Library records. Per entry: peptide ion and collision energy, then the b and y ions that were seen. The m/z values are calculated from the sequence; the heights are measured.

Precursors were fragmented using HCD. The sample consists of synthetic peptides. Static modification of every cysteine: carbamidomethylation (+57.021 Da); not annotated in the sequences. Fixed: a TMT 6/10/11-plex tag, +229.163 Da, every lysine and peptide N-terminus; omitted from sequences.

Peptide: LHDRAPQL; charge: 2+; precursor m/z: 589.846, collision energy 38
132.102 10 y1
260.160 11 y2
343.254 68 b1
357.213 62 y3
376.224 86 b4²⁺
411.743 28 b5²⁺
418.722 9 y7²⁺
428.250 12 y4
460.269 28 b6²⁺
480.313 23 b2
524.298 43 b7²⁺
584.352 100 y5
595.340 88 b3
699.378 23 y6
751.441 10 b4
836.437 76 y7

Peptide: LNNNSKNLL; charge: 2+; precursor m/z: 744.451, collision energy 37
343.254 47 b1
457.297 23 b2
565.340 27 b6²⁺
571.340 18 b3
622.362 100 b7²⁺
678.904 60 b8²⁺
685.383 19 b4
716.487 15 y4
772.415 10 b5
803.519 17 y5
917.562 13 y6
1031.605 11 y7
1145.648 31 y8

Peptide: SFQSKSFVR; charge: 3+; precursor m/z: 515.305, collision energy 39
175.119 100 y1
274.187 5 y2
317.202 19 b1
421.256 5 y3
433.276 3 y5²⁺
464.271 16 b2
476.793 7 y6²⁺
508.288 10 y4
518.813 37 b5²⁺
540.822 10 y7²⁺
562.329 67 b6²⁺
592.329 12 b3
614.356 23 y8²⁺
635.863 73 b7²⁺
685.398 48 b8²⁺

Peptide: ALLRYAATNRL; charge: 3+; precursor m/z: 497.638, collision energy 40
132.102 6 y1
288.203 3 y2
301.207 39 b1
342.242 48 b4²⁺
402.246 9 y3
414.291 100 b2
423.774 6 b5²⁺
459.292 16 b6²⁺
482.770 5 y8²⁺
494.811 25 b7²⁺
503.294 22 y4
527.375 40 b3
539.312 12 y9²⁺
545.335 22 b8²⁺
574.331 39 y5
595.854 4 y10²⁺
602.356 41 b9²⁺
645.368 40 y6
808.431 37 y7

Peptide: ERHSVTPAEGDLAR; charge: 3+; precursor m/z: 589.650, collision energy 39
175.119 56 y1
246.156 6 y2
258.161 11 b2²⁺
326.690 6 b3²⁺
359.240 81 y3
370.206 18 b4²⁺
414.714 27 y8²⁺
419.740 19 b5²⁺
465.238 5 y9²⁺
470.264 30 b6²⁺
474.267 3 y4
515.314 10 b2
518.790 4 b7²⁺
531.289 27 y5
554.309 20 b8²⁺
618.830 17 b9²⁺
626.818 4 y12²⁺
647.341 8 b10²⁺
660.331 18 y6
704.868 100 y13²⁺
731.368 19 y7
739.405 4 b4
761.397 11 b12²⁺
796.915 7 b13²⁺
828.421 51 y8
838.473 3 b5
929.469 12 y9
939.521 5 b6
1028.537 3 y10
1115.569 3 y11
1252.628 3 y12
1408.729 1 y13

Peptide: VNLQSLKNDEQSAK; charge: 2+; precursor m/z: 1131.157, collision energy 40
329.239 68 b1
376.276 90 y1
443.282 100 b2
447.313 34 y2
534.345 40 y3
556.366 44 b3
662.403 24 y4
684.424 66 b4
689.391 5 y8²⁺
735.938 14 b9²⁺
771.456 52 b5
791.446 33 y5
884.540 22 b6
906.473 10 y6
908.004 7 b12²⁺
1020.516 28 y7
1241.798 15 b7
1355.841 7 b8
1377.774 9 y8
1470.868 24 b9
1577.890 8 y10